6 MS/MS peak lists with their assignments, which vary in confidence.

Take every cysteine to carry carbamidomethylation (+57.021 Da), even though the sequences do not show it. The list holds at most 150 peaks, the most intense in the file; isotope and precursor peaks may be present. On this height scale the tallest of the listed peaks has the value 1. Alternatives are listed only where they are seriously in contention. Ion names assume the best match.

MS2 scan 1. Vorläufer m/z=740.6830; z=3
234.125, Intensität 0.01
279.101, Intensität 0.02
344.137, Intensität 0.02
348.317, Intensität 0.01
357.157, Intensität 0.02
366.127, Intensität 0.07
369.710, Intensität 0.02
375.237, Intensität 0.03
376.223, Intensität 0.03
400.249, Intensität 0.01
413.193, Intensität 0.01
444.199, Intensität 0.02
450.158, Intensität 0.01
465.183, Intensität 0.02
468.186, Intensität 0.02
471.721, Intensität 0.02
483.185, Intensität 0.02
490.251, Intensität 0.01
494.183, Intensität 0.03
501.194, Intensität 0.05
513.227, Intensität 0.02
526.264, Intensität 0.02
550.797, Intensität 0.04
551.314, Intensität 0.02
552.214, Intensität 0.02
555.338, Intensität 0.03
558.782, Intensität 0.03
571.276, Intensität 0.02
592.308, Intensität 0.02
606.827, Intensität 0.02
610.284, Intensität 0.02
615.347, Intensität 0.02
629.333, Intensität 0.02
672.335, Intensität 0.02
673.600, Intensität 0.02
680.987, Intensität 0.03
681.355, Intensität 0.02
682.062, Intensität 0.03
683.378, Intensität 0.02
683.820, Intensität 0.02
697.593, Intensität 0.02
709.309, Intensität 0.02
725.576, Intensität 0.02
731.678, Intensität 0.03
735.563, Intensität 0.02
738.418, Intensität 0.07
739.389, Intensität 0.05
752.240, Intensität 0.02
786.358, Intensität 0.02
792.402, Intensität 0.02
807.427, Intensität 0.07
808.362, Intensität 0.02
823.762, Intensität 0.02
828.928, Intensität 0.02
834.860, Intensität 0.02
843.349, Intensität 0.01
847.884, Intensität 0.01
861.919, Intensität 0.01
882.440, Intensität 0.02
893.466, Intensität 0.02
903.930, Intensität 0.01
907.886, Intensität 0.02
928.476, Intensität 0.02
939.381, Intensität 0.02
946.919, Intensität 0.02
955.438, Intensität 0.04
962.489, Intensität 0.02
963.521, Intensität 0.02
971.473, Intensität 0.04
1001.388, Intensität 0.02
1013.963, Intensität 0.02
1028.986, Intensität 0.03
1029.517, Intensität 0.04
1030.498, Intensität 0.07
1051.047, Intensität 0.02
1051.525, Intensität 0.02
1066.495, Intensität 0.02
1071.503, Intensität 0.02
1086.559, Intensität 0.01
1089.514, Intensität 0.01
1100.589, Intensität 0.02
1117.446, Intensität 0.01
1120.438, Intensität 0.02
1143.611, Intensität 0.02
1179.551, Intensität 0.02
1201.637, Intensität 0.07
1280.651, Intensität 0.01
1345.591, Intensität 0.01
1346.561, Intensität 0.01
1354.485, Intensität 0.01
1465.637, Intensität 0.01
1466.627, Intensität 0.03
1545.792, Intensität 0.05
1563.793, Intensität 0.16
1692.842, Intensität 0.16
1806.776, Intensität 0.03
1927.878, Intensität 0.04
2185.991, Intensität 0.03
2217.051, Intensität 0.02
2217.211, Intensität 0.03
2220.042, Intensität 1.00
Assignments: 279.101 (b2) | 366.127 (b3) | 369.710 (y6(2+)) | 494.183 (int(N(+0.98)SYQ)) | 550.797 (y9(2+)) | 592.308 (y10-H2O(2+)) | 738.418 (y6) | 955.438 (b16-NH3(2+)) | 962.489 (y16-H2O(2+)) | 971.473 (y16(2+)) | 1001.388 (b8-H2O) | 1028.986 (y17(2+)) | 1100.589 (y9) | 1120.438 (b9) | 1201.637 (y10) | 1345.591 (b11) | 1545.792 (y13-H2O) | 1563.793 (y13) | 2220.042 (p)
Assignment: YN(+0.98)SYQSFQTPQHPSFLFK 80%

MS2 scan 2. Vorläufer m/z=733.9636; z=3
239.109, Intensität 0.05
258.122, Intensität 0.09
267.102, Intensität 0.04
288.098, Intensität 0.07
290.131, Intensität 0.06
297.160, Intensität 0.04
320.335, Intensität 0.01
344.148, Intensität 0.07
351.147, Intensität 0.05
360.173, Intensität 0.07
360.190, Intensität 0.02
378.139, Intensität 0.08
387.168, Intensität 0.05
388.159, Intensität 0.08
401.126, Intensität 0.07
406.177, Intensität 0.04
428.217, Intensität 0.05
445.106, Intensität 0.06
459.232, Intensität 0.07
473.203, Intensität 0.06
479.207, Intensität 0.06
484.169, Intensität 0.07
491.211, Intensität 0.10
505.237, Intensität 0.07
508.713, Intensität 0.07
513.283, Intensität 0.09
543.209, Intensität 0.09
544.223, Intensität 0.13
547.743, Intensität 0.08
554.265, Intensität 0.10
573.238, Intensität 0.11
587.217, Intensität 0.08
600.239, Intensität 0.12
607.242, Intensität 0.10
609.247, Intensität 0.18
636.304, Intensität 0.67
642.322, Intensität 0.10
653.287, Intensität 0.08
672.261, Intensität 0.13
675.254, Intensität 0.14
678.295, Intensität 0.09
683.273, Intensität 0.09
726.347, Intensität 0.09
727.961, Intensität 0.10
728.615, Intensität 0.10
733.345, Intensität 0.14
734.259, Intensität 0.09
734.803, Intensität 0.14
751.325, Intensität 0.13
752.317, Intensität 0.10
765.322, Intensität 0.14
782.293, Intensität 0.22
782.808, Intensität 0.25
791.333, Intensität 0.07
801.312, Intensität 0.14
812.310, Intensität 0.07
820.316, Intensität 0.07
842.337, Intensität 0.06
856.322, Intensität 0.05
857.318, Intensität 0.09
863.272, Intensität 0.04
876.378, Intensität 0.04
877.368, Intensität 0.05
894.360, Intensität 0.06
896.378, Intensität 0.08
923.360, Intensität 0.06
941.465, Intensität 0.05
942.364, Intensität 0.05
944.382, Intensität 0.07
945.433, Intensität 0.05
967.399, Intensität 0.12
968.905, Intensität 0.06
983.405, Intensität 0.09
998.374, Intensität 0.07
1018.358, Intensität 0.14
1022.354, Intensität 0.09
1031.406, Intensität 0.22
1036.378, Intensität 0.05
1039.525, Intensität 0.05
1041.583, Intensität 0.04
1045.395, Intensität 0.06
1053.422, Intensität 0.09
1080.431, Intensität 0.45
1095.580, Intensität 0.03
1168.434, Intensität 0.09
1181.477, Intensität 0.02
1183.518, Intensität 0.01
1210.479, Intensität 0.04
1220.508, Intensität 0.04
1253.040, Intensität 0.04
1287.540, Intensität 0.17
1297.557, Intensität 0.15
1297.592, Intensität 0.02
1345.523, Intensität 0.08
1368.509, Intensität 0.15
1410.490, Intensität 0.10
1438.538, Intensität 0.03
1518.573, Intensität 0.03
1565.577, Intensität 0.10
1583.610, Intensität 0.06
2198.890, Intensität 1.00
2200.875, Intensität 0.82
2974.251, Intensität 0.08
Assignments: no assignments
Assignment: unassigned

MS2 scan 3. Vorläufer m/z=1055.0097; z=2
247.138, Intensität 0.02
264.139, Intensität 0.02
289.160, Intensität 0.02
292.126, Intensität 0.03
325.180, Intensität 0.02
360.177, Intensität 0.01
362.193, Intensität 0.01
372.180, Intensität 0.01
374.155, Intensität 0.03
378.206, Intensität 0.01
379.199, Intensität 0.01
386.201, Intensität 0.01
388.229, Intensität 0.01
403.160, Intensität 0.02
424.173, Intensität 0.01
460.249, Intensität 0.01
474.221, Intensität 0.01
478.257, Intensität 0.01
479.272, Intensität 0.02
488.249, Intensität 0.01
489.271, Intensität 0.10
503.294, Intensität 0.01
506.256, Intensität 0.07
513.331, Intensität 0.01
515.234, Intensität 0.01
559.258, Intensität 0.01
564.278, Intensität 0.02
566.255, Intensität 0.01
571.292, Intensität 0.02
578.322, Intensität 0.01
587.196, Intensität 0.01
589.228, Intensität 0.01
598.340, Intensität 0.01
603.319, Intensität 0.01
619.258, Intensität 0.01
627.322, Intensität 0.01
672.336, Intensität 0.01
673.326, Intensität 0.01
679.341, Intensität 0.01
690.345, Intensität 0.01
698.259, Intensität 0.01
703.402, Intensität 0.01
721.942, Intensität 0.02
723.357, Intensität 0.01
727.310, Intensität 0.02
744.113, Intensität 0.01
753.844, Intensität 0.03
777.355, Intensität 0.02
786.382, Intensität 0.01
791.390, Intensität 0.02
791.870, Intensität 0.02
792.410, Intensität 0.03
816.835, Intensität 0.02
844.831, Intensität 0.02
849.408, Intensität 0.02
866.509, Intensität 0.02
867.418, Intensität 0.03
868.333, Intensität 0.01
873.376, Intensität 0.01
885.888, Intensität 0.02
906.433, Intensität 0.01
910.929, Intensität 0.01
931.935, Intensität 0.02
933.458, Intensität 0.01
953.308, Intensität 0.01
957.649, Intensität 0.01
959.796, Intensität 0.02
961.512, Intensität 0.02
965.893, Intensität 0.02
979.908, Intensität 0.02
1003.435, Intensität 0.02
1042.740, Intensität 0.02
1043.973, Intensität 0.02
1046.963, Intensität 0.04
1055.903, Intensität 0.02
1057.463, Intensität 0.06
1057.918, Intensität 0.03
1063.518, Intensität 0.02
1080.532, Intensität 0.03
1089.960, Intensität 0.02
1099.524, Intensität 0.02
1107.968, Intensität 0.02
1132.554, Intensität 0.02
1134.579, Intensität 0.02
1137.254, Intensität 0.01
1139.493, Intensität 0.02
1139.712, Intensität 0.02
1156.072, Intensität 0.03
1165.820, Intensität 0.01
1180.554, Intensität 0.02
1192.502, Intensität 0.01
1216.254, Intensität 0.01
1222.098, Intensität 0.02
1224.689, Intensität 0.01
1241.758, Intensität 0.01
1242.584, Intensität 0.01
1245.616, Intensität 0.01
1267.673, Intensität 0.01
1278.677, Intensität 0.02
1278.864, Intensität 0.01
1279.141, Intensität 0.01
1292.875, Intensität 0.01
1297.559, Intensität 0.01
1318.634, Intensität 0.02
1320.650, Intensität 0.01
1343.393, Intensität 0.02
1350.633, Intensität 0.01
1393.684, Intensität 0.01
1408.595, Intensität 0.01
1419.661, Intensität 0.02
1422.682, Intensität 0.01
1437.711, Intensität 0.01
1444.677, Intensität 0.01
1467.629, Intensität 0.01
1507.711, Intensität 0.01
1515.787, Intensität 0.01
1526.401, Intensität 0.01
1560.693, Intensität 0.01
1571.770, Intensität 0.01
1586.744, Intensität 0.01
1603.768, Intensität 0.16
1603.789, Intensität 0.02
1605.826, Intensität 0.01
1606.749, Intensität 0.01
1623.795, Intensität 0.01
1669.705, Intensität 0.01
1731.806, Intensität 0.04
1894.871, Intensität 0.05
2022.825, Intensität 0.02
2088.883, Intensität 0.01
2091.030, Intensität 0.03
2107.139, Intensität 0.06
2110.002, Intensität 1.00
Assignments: 289.160 (y3) | 378.206 (b3) | 388.229 (y4) | 488.249 (b4-H2O) | 489.271 (y5) | 506.256 (b4) | 603.319 (b5) | 672.336 (b6-H2O) | 673.326 (b6-NH3) | 690.345 (b6) | 703.402 (y7) | 753.844 (y15(2+)) | 791.390 (b7) | 1132.554 (y11) | 1318.634 (y13) | 1419.661 (y14) | 1586.744 (y16-NH3) | 1603.768 (y16) | 1731.806 (y17) | 1894.871 (y18)
Assignment: ITYQPSTGEGN(+0.98)EQTITVGGR 70% / ITYQPSTGEGNEQ(+0.98)TITVGGR 25%
Same sequence; the site is what is uncertain.

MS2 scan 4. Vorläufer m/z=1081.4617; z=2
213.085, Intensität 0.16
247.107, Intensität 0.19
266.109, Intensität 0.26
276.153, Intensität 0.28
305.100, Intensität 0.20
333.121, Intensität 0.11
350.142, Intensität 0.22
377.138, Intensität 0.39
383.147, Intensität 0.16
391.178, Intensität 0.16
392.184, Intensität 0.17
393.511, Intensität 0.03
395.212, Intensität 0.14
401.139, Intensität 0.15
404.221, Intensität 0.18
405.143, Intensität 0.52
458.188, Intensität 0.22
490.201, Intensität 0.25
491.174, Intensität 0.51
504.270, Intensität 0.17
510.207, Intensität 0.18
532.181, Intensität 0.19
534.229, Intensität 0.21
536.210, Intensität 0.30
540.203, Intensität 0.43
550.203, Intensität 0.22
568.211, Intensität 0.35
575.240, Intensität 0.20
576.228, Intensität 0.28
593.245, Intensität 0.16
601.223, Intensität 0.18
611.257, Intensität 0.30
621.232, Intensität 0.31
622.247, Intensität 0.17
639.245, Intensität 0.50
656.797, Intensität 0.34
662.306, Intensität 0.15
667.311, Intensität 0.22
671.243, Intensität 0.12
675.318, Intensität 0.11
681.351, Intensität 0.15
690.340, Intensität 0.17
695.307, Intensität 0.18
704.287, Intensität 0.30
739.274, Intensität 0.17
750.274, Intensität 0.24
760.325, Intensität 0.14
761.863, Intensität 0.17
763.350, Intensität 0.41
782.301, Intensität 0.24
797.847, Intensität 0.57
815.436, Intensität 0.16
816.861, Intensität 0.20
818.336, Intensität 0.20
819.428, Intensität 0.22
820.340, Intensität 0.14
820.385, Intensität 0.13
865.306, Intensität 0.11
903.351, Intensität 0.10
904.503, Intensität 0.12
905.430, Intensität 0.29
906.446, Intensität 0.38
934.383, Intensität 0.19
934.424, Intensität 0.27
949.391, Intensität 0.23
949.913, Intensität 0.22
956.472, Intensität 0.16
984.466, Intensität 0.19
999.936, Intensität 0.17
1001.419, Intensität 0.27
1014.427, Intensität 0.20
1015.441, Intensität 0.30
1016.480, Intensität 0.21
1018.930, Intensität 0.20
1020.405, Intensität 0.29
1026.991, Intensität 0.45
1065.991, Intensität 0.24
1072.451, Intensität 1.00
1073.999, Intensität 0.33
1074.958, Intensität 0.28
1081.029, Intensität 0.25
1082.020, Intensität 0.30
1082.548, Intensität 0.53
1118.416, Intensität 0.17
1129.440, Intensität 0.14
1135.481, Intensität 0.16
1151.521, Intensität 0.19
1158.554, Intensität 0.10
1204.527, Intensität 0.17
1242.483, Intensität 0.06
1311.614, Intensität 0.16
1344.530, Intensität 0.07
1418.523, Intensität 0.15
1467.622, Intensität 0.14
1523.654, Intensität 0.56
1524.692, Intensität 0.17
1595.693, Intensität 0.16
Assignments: 247.107 (b2-H2O) | 276.153 (y2) | 391.178 (y3) | 405.143 (int(TMGD)) | 491.174 (int(PDYD)) | 504.270 (y4) | 550.203 (b5-H2O) | 568.211 (b5) | 621.232 (b6-H2O) | 639.245 (b6) | 690.340 (y5) | 797.847 (y13(2+)) | 905.430 (y7) | 949.391 (y16(2+)) | 1072.451 (p-H2O(2+)) | 1523.654 (y12)
Assignment: YTMGDAPDYDQSQWLN(+0.98)EK 95%
Mods: deamidation on N16 | Formula: C94H132N22O35S | Cleavages seen: 8 of 17

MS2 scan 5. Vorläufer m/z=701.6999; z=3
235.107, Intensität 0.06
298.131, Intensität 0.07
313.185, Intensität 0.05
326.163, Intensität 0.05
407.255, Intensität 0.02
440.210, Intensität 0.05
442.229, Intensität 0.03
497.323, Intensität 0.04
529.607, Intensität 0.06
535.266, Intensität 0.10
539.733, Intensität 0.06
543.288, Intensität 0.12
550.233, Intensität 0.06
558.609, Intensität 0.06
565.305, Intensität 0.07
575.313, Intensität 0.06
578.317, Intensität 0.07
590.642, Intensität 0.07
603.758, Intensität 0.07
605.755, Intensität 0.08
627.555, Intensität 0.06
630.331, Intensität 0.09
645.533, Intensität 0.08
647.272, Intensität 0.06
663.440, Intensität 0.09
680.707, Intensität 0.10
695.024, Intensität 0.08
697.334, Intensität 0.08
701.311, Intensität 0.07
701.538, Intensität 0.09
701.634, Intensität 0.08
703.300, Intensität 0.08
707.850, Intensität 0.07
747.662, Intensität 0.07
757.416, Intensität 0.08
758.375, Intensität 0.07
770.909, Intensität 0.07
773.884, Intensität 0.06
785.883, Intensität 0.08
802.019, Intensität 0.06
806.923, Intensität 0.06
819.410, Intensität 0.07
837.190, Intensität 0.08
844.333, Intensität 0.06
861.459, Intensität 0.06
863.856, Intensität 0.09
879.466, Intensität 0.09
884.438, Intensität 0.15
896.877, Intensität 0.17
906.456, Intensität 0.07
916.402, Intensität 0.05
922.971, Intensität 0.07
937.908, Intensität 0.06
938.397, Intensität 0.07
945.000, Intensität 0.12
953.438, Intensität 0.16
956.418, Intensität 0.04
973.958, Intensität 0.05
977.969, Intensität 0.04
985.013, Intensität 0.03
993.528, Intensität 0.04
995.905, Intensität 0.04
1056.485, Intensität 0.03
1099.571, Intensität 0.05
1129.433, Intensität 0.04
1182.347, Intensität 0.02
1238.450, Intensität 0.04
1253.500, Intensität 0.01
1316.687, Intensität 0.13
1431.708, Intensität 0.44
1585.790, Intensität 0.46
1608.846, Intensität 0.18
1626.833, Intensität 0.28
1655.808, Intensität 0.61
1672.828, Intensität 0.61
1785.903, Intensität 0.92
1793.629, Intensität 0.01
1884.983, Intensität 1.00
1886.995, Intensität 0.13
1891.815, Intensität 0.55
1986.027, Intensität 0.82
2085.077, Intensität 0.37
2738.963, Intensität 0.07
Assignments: no assignments
Assignment: unknown

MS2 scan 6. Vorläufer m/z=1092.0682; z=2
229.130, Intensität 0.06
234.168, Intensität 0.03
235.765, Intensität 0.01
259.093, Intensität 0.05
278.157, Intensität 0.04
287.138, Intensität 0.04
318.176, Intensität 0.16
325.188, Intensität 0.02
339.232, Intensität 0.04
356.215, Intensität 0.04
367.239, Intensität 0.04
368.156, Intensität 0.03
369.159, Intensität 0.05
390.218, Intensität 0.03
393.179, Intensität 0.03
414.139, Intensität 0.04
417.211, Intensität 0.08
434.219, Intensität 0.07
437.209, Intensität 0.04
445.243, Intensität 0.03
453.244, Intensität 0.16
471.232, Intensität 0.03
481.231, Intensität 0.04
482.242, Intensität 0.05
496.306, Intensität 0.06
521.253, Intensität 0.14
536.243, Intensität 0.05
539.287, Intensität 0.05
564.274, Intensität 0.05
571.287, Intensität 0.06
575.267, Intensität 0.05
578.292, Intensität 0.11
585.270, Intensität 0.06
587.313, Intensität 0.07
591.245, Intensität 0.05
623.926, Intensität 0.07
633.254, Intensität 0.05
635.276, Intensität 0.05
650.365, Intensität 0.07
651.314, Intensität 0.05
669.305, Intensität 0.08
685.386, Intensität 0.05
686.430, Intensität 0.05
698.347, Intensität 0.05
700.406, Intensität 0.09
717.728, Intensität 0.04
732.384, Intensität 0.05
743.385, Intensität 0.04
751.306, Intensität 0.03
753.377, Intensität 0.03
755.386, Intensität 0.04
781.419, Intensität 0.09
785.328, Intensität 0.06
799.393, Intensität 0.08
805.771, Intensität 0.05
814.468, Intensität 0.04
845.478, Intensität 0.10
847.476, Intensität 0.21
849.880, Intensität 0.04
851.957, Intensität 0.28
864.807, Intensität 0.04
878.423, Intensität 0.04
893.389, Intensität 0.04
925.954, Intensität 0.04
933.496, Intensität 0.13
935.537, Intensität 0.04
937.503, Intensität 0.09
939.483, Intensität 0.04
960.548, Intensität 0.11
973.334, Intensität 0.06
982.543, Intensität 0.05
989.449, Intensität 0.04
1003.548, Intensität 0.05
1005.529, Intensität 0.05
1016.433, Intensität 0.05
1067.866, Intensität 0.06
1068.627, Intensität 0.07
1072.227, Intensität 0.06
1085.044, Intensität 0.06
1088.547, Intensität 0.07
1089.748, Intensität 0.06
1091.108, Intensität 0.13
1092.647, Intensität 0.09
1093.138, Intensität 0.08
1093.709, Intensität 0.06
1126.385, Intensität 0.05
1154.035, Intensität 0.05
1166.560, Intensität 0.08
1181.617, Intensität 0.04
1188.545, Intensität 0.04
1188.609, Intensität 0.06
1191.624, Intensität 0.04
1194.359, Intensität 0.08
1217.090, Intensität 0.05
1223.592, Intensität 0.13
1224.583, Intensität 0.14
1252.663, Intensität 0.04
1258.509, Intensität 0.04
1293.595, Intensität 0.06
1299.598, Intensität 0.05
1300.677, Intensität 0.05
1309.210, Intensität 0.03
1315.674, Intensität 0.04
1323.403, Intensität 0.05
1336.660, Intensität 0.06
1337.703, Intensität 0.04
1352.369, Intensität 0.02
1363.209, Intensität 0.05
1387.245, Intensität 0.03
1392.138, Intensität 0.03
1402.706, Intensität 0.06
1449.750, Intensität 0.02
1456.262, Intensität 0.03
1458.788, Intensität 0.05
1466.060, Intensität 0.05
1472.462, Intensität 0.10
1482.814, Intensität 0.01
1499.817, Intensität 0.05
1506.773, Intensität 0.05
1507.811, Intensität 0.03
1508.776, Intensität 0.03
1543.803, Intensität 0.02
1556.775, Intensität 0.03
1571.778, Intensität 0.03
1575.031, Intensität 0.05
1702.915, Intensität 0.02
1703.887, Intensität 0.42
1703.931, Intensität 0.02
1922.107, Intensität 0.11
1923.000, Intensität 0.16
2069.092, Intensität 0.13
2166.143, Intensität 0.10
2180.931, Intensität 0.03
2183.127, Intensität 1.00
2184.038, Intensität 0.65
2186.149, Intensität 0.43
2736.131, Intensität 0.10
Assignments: 318.176 (b3) | 368.156 (int(FGY)) | 417.211 (int(GYPV)) | 434.219 (y4) | 521.253 (y5) | 575.267 (y11-NH3(2+)) | 578.292 (b5) | 781.419 (y7) | 847.476 (b8) | 851.957 (y17(2+)) | 933.496 (y18(2+)) | 937.503 (y9) | 960.548 (b9) | 1166.560 (y11) | 1223.592 (y12) | 1336.660 (y13) | 1402.706 (b14) | 1449.750 (y14) | 1506.773 (y15) | 1702.915 (y17) | 1703.931 (y17 isotope) | 1923.000 (y19) | 2183.127 (p)
Assignment: IFGYPVGIIGNN(+0.98)GVLFSESAK 85% / IFGYPVGIIGN(+0.98)NGVLFSESAK 15%
Same sequence; the site is what is uncertain.
Mods: deamidation on N12 | Formula: C102H155N23O30 | Cleavages seen: 13 of 20

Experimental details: Biological source: Mus musculus. Peptides were produced with trypsin as the protease. The peptides were measured on timsTOF Pro. Peaks come from MaxQuant's processed lists, in which most multiply charged fragments are given as 1+.